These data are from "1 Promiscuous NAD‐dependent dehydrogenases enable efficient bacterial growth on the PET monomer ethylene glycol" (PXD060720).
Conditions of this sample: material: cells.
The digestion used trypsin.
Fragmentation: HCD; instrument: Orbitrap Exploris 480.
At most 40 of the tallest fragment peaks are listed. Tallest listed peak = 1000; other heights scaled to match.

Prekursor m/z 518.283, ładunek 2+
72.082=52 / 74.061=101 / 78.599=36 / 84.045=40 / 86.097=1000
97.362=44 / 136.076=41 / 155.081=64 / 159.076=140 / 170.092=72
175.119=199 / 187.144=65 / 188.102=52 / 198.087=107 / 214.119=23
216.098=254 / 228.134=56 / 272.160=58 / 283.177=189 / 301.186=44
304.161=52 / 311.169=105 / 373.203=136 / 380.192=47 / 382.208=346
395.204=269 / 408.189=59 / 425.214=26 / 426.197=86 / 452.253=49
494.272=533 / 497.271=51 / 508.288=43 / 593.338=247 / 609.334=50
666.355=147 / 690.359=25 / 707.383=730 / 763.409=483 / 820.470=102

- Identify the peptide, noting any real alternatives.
  GGTLNVVGYR 0.99

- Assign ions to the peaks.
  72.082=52 [imm(V)] / 74.061=101 [imm(T)] / 78.599=36 [unknown] / 84.045=40 [unknown] / 86.097=1000 [imm(L/I)]
97.362=44 [unknown] / 136.076=41 [imm(Y)] / 155.081=64 [unknown] / 159.076=140 [int(GT)] / 170.092=72 [unknown]
175.119=199 [y1] / 187.144=65 [unknown] / 188.102=52 [a3] / 198.087=107 [b3-H2O] / 214.119=23 [int(NV)]
216.098=254 [b3] / 228.134=56 [int(LN)] / 272.160=58 [int(GTL)] / 283.177=189 [unknown] / 301.186=44 [unknown]
304.161=52 [unknown] / 311.169=105 [b4-H2O] / 373.203=136 [unknown] / 380.192=47 [unknown] / 382.208=346 [unknown]
395.204=269 [y3] / 408.189=59 [unknown] / 425.214=26 [b5-H2O] / 426.197=86 [b5-NH3] / 452.253=49 [y8-H2O++]
494.272=533 [y4] / 497.271=51 [unknown] / 508.288=43 [unknown] / 593.338=247 [y5] / 609.334=50 [unknown]
666.355=147 [unknown] / 690.359=25 [y6-NH3] / 707.383=730 [y6] / 763.409=483 [unknown] / 820.470=102 [y7]

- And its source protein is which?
  Amino acid/amide ABC transporter substrate-binding protein, HAAT family (Pden_3932, A1B904), residues 385 to 394.

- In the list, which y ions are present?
  y1, y3, y4, y5, y6 and y7.

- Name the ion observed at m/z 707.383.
  The signal at m/z 707.383 corresponds to y6, namely the last 6 residues (NVVGYR), charge 1+.